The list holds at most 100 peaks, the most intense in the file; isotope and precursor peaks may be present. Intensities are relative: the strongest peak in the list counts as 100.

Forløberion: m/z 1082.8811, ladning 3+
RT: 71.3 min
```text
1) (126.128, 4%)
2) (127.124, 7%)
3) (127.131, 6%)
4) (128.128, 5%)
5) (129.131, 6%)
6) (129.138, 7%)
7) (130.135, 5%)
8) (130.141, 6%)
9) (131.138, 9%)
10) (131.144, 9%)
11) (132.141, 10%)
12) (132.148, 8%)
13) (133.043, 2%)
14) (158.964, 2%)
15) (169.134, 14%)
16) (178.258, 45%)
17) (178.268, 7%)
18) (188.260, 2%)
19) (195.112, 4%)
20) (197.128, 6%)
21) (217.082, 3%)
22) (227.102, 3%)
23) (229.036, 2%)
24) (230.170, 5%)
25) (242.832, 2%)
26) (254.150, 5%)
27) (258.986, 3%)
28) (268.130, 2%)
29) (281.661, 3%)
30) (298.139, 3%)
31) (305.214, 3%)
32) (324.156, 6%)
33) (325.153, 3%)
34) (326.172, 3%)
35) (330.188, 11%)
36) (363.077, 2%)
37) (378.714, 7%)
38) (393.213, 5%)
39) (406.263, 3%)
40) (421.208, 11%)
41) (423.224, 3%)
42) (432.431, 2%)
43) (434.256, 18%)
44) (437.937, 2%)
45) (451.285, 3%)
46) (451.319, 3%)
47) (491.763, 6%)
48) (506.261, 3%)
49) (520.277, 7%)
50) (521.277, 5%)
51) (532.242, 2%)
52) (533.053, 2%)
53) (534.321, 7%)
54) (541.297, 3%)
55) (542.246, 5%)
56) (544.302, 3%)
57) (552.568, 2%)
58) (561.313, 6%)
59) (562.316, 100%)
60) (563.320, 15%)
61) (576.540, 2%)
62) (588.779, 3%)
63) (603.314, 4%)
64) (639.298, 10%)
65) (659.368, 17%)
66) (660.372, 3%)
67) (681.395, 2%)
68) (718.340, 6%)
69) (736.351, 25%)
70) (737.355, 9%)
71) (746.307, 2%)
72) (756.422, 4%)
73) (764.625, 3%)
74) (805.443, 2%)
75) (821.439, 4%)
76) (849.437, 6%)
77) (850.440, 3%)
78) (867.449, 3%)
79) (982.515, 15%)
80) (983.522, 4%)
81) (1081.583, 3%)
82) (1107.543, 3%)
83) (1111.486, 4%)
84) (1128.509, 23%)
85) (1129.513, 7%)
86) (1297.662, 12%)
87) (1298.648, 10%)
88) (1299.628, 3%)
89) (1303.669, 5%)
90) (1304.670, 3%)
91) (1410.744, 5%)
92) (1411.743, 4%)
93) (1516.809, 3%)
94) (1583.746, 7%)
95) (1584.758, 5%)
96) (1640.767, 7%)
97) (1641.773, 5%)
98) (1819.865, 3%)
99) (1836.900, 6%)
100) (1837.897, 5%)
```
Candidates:
#1 [+304.2071]-EQPPPEVTDIPVGPSTGLPREPDAC[+57.0215]LNG (fairly confident, 90%)
Mods: a TMTpro tag on the N-terminus and carbamidomethylation on C25 | Monoisotopic mass: 3245.6199 Da | Precursor error: +0.5 ppm | Bond coverage: 11 of 27 | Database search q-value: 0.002 | Organism: Mus musculus | Measured neutral mass: 3245.621 Da | Termini: one end was not made by the enzyme
Peak annotations: reporter ion (126.128), reporter ion (127.124), reporter ion (127.131), reporter ion (128.128), reporter ion (129.131), reporter ion (129.138), reporter ion (130.135), reporter ion (130.141), reporter ion (131.138), reporter ion (131.144), reporter ion (132.141), reporter ion (132.148), imm C(cam) (133.043), internal PV-CO (169.134), internal PP (195.112), internal PV (197.128), internal TD (217.082), internal PE (227.102), internal PVG (254.150), tag ion (305.214), internal PPE (324.156), internal PEV (326.172), a1 (406.263), internal PPPE (421.208), internal PPEV (423.224), b1 (434.256), internal PPPEV (520.277), a2 (534.321), internal PEVTD (542.246), b2-H2O (544.302), b2 (562.316), b2 M+1 (563.320), internal PPEVTD (639.298), b3 (659.368), b3 M+1 (660.372), y7 (746.307), b4 (756.422), b6 (982.515), b6 M+1 (983.522), y10-NH3 (1111.486), y10 (1128.509), y10 M+1 (1129.513), b9 (1297.662), b10 (1410.744), b10 M+1 (1411.743), y15 (1583.746), y15 M+1 (1584.758), y16 (1640.767), y16 M+1 (1641.773), y18-NH3 (1819.865), y18 (1836.900), y18 M+1 (1837.897)

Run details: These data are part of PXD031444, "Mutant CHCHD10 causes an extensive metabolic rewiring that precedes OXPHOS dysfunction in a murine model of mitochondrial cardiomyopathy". Biological source: Mus musculus. The study asks how mutant CHCHD10 drives metabolic rewiring and the mitochondrial integrated stress response in the heart before bioenergetic failure. Heart tissue from CHCHD10 knock-in mutant mice and wild-type controls was profiled by proteomics. Sample conditions: material: heart. The digestion used trypsin. Acquisition details: instrument Orbitrap Fusion Lumos, fragmentation HCD.